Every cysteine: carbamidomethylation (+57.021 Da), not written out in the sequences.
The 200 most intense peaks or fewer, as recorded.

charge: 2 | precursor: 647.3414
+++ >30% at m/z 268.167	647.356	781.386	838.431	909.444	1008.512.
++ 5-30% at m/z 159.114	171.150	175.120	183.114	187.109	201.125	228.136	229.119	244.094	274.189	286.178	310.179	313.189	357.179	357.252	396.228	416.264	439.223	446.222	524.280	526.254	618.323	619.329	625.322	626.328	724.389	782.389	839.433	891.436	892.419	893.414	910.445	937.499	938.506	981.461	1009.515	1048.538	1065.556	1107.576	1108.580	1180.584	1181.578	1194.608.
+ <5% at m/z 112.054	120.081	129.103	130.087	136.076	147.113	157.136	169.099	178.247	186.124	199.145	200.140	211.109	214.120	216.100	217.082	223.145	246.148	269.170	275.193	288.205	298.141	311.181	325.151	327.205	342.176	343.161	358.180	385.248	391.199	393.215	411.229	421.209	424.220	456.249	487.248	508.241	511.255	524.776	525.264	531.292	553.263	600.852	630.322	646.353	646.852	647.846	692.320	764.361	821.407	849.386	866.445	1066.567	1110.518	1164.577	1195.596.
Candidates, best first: {"VSVVQYSDQIR": "99%"}
Modified residues: none
Chemical formula: C56H92N16O19
Theoretical neutral mass: 1292.6725 Da
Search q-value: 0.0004
Source protein: Transmembrane matrix receptor MUP-4 (mup-4, Q21281)
Position in protein: 477-487
Order taken from the database: none
Marked peaks:
y1	175.120
y2	288.205
y3	416.264
y4	531.292
y5	618.323
y6	781.386
y6^2+	391.199
y7	909.444
y8	1008.512
y9	1107.576
y10	1194.608
b2	187.109
b3	286.178
b4	385.248
y6-17	764.361
y7-18	891.436
y7-17	892.419
y7-18^2+	446.222
b2-18	169.099
b3-18	268.167
a2	159.114
a4	357.252
int(VV-28)	171.150
int(VV)	199.145
int(VQ-28)	200.140
int(DQ-28)	216.100
int(VQ)	228.136
int(DQ)	244.094
int(VVQ)	327.205
int(DQI)	357.179
immonium Y	136.076
b3-18 isotope	269.170
int(DQI) isotope	358.180
y5 isotope	619.329
y6 isotope	782.389
y7-17 isotope	893.414
y7 isotope	910.445
y8 isotope	1009.515
y9 isotope	1108.580

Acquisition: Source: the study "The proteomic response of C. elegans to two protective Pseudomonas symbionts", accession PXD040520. The sample was taken from Caenorhabditis elegans. The protease here was trypsin. Instrument and fragmentation method: Orbitrap Fusion Lumos, HCD.